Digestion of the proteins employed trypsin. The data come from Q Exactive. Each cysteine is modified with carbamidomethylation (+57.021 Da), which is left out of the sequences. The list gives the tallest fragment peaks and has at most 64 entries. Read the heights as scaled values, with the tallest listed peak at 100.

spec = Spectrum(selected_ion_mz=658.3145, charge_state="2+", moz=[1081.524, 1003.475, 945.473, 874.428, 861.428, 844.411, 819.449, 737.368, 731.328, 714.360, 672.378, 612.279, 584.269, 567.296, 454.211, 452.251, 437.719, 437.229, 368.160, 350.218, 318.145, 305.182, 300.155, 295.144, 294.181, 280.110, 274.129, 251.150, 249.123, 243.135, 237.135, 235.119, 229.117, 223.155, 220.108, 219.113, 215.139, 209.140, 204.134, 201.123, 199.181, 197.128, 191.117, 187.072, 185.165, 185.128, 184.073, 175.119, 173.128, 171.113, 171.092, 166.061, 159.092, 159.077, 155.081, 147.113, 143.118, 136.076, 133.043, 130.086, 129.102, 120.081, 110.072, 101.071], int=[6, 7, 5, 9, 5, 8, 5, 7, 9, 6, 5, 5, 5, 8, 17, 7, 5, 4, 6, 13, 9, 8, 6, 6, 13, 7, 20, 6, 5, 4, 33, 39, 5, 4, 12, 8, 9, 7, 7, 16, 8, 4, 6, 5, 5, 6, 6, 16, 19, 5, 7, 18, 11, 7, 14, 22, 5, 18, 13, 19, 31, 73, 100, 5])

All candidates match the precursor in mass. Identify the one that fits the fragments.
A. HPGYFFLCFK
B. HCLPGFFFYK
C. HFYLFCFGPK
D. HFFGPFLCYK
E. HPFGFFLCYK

HPGYFFLCFK (A).

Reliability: 99%
Peaks accounted for: 147.11 is y1, 294.18 is y2, 454.21 is y3, 567.30 is y4, 714.36 is y5, 861.43 is y6, 1081.52 is y8, 235.12 is b2, 129.10 is y1-H2O, 130.09 is y1-NH3, 274.13 is b3-H2O, 731.33 is b6-H2O, 844.41 is b7-H2O, 155.08 is internal-PG, 295.14 is internal-FF, 318.15 is internal-PGY, 368.16 is internal-GYF, 612.28 is internal-PGYFF, 110.07 is imm H, 120.08 is imm F, 133.04 is imm C(cam), 136.08 is imm Y